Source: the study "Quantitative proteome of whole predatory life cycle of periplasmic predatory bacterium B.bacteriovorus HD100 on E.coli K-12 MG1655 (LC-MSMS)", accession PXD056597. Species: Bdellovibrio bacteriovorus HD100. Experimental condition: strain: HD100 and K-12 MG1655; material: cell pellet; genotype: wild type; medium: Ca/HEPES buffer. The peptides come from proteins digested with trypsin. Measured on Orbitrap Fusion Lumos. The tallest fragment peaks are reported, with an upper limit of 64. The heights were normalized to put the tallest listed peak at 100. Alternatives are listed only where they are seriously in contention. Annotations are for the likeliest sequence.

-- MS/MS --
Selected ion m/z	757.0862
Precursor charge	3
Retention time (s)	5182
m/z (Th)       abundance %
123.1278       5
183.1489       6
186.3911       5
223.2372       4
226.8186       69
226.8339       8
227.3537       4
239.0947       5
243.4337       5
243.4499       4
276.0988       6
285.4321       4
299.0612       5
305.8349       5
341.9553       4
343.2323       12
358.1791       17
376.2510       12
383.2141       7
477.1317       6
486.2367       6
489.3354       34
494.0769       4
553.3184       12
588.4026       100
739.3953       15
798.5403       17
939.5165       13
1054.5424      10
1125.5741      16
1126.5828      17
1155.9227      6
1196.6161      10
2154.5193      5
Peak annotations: 588.4026 = b3 | 489.3354 = b2 | 1126.5828 = y10 iso1 | 358.1791 = int(PLM[+15.9949]) | 798.5403 = b5 | 1125.5741 = y10 | 739.3953 = y6 | 939.5165 = y8 | 553.3184 = y5 | 376.2510 = b1 | 1196.6161 = y11 | 1054.5424 = y9 | 383.2141 = y3 | 276.0988 = int(M[+15.9949]Q) | 486.2367 = int(PLM[+15.9949]Q)
Sequences that fit:
- [+304.2071]-AIVPLM[+15.9949]QAADSIWGIHAR (very strong, 99%)
PTMs: a TMTpro tag on the N-terminus and oxidation on M6; Theoretical neutral mass: 2268.2373 Da; Error: -0.3 ppm